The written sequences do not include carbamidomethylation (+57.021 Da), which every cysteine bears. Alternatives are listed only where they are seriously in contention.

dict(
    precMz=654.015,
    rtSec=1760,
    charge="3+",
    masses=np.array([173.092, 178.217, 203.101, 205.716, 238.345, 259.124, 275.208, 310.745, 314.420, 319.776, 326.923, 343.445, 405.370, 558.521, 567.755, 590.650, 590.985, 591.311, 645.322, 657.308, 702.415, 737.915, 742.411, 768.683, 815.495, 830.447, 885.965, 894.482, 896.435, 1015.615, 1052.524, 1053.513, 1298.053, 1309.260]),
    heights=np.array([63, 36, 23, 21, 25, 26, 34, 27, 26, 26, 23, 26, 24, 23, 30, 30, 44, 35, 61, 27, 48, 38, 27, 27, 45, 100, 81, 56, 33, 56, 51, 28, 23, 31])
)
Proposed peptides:
#1 TAQADENSKSIIENALKK	very likely
Modified residues: none | Elemental formula: C82H142N24O31 | Calculated monoisotopic mass: 1959.0273 Da | Explained intensity: 38% | Cleavages seen: 6 of 17 | Protein's organism: Flavobacterium johnsoniae | Neutral mass: 1959.023 Da | Residues the ladder does not order: T1-A2, A4-K9, S10-I11, E13-L16
Assignments: 275.208 = y2 +KK, 702.415 = y6, 815.495 = y7 +I, 1015.615 = y9 +SI, 830.447 = y15²⁺, 894.482 = y16²⁺ +Q, 173.092 = b2 +TA, 885.965 = y16-NH3²⁺

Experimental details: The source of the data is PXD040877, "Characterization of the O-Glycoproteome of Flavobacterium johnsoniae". Species of origin: Flavobacterium johnsoniae UW101. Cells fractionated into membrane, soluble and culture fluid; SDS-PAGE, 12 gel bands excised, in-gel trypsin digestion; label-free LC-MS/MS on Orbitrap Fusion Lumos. Conditions of this sample: strain: UW101; extract: SDS-PAGE gel bands, trypsin digest. The proteins were cleaved with trypsin. Analysis was carried out on Orbitrap Fusion Lumos.